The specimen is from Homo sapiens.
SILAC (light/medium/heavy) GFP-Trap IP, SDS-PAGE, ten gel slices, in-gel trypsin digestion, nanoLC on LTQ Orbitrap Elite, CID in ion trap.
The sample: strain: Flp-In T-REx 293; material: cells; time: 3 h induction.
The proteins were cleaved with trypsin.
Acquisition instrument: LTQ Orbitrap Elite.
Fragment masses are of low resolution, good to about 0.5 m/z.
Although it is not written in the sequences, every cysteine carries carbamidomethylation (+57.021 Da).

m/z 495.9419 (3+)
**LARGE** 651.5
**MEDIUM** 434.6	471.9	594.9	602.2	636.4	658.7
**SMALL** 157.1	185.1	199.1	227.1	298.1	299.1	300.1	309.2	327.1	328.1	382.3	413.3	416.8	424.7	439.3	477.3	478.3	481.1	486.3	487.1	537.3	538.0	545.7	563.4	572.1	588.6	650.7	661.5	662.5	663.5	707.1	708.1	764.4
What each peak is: 416.8 y8^2; 537.3 y10^2; 594.9 y11^2; 651.5 y12^2; 434.6 y12^3; 185.1 b2; 298.1 b3; 413.3 b4; 471.9 y9-H2O^2; 636.4 b6-H2O; 157.1 a2
Best match: ALLDLQGHLDAASR(+6.02)
Reliability: firm
Not ruled out: n/a
Mass error: -0.3 ppm | Observed mass: 1484.804 Da | Order not fixed by the main ion series: A1-L2, L5-Q6, G7-R14